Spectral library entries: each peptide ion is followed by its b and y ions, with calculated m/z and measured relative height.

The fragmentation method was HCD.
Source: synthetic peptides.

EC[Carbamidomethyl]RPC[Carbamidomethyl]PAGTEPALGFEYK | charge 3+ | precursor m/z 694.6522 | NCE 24
924.483 / 999 (y8)
462.745 / 643 (y8++)
1158.467 / 262 (b10)
579.737 / 227 (b10++)
643.309 / 193 (y5)
515.216 / 152 (b9++)
703.265 / 129 (b5)
756.393 / 122 (y6)
871.355 / 117 (b7)
1211.594 / 97 (y11)
436.181 / 80 (b7++)
827.430 / 78 (y7)
464.692 / 76 (b8++)
1029.424 / 71 (b9)
1053.525 / 67 (y9)
928.376 / 62 (b8)
690.346 / 59 (y13++)
446.182 / 53 (b3)
1154.573 / 52 (y10)
663.782 / 48 (b12++)
310.176 / 46 (y2)
586.287 / 31 (y4)
400.663 / 29 (b6++)
147.113 / 27 (y1)
628.263 / 20 (b11++)
720.324 / 18 (b13++)
439.219 / 16 (y3)
352.136 / 15 (b5++)
896.938 / 11 (y16++)
290.081 / 9 (b2)
527.266 / 9 (y9++)
1379.684 / 8 (y13)

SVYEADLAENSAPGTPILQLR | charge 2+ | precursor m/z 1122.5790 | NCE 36
994.604 / 999 (y9)
739.482 / 420 (y6)
175.119 / 210 (y1)
1065.641 / 210 (y10)
1395.759 / 198 (y13)
1266.716 / 179 (y12)
1466.796 / 178 (y14)
1152.674 / 173 (y11)
529.346 / 133 (y4)
350.171 / 124 (b3)
416.262 / 113 (y3)
187.108 / 108 (b2)
288.203 / 102 (y2)
665.278 / 92 (b6)
897.552 / 56 (y8)
1579.880 / 45 (y15)
840.530 / 40 (y7)
550.251 / 33 (b5)
1694.907 / 25 (y16)
778.362 / 22 (b7)
849.399 / 15 (b8)
1765.944 / 14 (y17)
642.430 / 14 (y5)

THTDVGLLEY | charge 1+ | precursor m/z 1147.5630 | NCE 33
239.114 / 999 (b2)
455.188 / 696 (b4)
724.362 / 507 (b7)
611.278 / 427 (b6)
554.257 / 300 (b5)
340.162 / 260 (b3)
837.446 / 190 (b8)
966.489 / 135 (b9)
424.208 / 35 (y3)
182.081 / 28 (y1)

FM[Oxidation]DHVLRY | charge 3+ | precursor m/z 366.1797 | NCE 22
475.232 / 999 (y7++)
451.266 / 383 (y3)
401.714 / 275 (y6++)
550.335 / 181 (y4)
547.197 / 173 (b4)
344.200 / 104 (y5++)
274.102 / 87 (b4++)
275.671 / 60 (y4++)
338.182 / 58 (y2)
687.394 / 27 (y5)
323.636 / 22 (b5++)
410.138 / 17 (b3)
458.229 / 13 (b7++)
295.111 / 12 (b2)
182.081 / 11 (y1)
646.265 / 6 (b5)
802.421 / 6 (y6)

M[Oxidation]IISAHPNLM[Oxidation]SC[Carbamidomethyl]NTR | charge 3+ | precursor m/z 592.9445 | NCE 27
758.853 / 999 (y13++)
702.311 / 468 (y12++)
554.747 / 285 (y9++)
261.127 / 181 (b2)
1108.487 / 162 (y9)
815.395 / 126 (y14++)
374.211 / 100 (b3)
637.272 / 94 (y5)
623.277 / 63 (y10++)
658.795 / 49 (y11++)
669.339 / 40 (b6)
784.308 / 39 (y6)
175.119 / 16 (y1)
440.721 / 10 (b8++)
497.263 / 9 (b9++)
570.781 / 9 (b10++)
390.210 / 8 (y3)
449.199 / 8 (y7++)

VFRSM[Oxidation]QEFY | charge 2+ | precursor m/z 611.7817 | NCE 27
894.414 / 999 (b7)
329.150 / 510 (y2)
447.711 / 490 (b7++)
182.081 / 398 (y1)
1041.482 / 349 (b8)
765.371 / 191 (b6)
521.245 / 129 (b8++)
637.313 / 122 (b5)
383.189 / 105 (b6++)
403.245 / 77 (b3)
976.419 / 77 (y7)
247.144 / 40 (b2)
1123.488 / 33 (y8)
490.277 / 14 (b4)
586.251 / 8 (y4)
458.192 / 8 (y3)
319.160 / 8 (b5++)

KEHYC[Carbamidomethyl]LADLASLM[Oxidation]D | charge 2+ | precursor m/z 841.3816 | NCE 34
281.080 / 999 (y2)
509.227 / 211 (b8++)
394.164 / 162 (y3)
565.769 / 143 (b9++)
1017.446 / 131 (b8)
601.287 / 87 (b10++)
1201.567 / 80 (b10)
558.267 / 76 (b4)
1130.530 / 73 (b9)
395.204 / 71 (b3)
902.419 / 67 (b7)
831.382 / 63 (b6)
644.803 / 61 (b11++)
481.196 / 48 (y4)
1288.599 / 47 (b11)
718.298 / 46 (b5)
258.145 / 30 (b2)
451.713 / 27 (b7++)
1401.683 / 17 (b12)
665.317 / 10 (y6)
701.345 / 10 (b12++)
134.045 / 10 (y1)

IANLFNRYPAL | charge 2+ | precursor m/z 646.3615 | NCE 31
880.468 / 999 (y7)
299.171 / 510 (b3)
733.399 / 419 (y6)
1107.595 / 400 (y9)
993.552 / 374 (y8)
185.128 / 271 (b2)
300.192 / 245 (y3)
1178.632 / 228 (y10)
992.531 / 213 (b8)
829.468 / 190 (b7)
619.356 / 81 (y5)
412.255 / 67 (b4)
463.255 / 52 (y4)
1160.621 / 42 (b10)
132.102 / 37 (y1)
203.139 / 26 (y2)